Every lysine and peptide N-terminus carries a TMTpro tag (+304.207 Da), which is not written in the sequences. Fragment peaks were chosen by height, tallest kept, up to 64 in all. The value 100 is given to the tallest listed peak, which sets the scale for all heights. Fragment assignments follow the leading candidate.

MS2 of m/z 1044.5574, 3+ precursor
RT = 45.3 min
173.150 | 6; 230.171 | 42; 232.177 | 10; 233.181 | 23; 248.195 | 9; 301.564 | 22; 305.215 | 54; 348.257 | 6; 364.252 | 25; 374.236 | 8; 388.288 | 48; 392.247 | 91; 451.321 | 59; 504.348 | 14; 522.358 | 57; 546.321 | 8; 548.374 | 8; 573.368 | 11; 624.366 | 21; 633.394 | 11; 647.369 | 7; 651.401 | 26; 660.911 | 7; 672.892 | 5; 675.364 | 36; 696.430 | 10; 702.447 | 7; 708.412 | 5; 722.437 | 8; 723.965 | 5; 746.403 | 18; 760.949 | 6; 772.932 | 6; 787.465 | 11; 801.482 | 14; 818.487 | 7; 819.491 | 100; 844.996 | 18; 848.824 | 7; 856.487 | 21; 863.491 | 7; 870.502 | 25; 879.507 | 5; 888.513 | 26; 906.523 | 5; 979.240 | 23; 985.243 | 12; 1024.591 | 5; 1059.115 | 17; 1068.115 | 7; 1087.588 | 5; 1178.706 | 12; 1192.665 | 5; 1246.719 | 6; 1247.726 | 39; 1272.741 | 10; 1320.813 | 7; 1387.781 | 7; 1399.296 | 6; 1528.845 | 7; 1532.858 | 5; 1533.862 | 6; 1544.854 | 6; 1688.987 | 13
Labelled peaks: 819.491 y5 | 392.247 b1 | 451.321 y1 | 522.358 y2 | 305.215 intact tag | 1247.726 b7-H3PO4 | 675.364 b4 | 888.513 y6-H3PO4 | 651.401 y3 | 364.252 a1 | 624.366 b7-H3PO4++ | 844.996 y11-H3PO4++ | 746.403 b5 | 801.482 y5-H2O | 504.348 y2-H2O | 1688.987 y11-H3PO4 | 1178.706 b6 | 633.394 y3-H2O | 787.465 int(PGEAK) | 696.430 y8-H3PO4++ | 546.321 b3 | 722.437 y4 | 647.369 a4 | 1320.813 y7-H3PO4 | 660.911 y7-H3PO4++ | 1544.854 b10-H3PO4 | 760.949 y9-H3PO4++ | 772.932 b10-H3PO4++ | 672.892 b8-H3PO4++ | 708.412 b9-H3PO4++
Proposed peptide: SPGEAKS[Phospho]PAEAKS[Phospho]PAEAK
Conf.: firm
Theoretical neutral mass: 3130.6459 Da; Bonds covered: 10 of 17; Protein: Neurofilament heavy polypeptide (Nefh, P19246); Residues: 745-762; Order not shown by the fragments: P2-G3, S7-S13

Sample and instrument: The sample material stems from Mus musculus. Experimental condition: material: brain. Digestion of the proteins employed trypsin. Which instrument and fragmentation? Q Exactive HF and HCD.